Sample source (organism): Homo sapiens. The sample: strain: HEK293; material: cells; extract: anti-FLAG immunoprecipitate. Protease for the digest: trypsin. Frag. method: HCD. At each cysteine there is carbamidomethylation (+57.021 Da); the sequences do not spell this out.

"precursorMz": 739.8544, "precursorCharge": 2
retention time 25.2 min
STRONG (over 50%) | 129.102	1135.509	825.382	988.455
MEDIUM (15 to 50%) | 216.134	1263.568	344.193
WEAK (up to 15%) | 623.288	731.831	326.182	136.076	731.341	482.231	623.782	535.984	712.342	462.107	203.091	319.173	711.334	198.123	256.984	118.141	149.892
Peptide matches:
- SKQFYNQTYGSR	99%
Molecular formula: C65H95N19O21
Mass error: -0.5 ppm
Intensity explained: 70%
From protein: OTU domain-containing protein 4 (OTUD4, Q01804)
Protein positions: 1039-1050
Taxon: Homo sapiens
Observed mass: 1477.694 Da
Residues whose order the peaks leave open: S1-K2, Q7-T8, G10-R12
Matched peaks: Imm-Y 136.076 | b2-H2O 198.123 | b2 216.134 | y3 319.173 | b3-H2O 326.182 | b3 344.193 | y4 482.231 | y10-H2O^2 623.288 | y10-NH3^2 623.782 | y6 711.334 | prec-NH3^2 731.341 | y7 825.382 | y8 988.455 | y9 1135.509 | y10 1263.568